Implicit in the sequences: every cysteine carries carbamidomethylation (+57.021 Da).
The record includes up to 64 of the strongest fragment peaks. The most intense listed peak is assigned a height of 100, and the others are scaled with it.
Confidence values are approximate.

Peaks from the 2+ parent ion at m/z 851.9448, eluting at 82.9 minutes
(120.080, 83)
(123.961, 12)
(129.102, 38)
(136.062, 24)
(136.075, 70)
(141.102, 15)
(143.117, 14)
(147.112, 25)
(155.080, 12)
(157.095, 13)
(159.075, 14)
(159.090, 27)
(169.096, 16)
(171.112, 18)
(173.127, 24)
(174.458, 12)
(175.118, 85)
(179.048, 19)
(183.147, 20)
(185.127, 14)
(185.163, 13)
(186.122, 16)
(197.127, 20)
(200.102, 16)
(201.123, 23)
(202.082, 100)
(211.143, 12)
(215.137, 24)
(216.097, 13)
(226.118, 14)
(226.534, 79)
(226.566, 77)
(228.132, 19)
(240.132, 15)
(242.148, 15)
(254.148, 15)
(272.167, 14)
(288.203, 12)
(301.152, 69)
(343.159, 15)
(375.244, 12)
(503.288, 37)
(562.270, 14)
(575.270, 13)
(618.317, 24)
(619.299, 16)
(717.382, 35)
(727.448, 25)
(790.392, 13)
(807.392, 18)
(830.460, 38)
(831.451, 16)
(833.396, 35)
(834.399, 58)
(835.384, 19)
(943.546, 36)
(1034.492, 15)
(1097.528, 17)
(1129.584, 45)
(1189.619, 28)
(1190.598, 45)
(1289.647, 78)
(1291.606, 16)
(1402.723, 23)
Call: SNVLCDALLVDQISR
How sure: very strong
Mods: only the fixed ones
Calculated monoisotopic mass: 1701.8720 Da
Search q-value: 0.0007
Annotation:
mz,ion
175.12,y1
202.08,b2
301.15,b3
343.16,int(VDQ)
503.29,y4
618.32,y5
717.38,y6
830.46,y7
943.55,y8
1289.65,y11
1402.72,y12

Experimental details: Recorded for this sample: material: tomb wall material. The sample was digested using trypsin. Spectra from Orbitrap Exploris 480.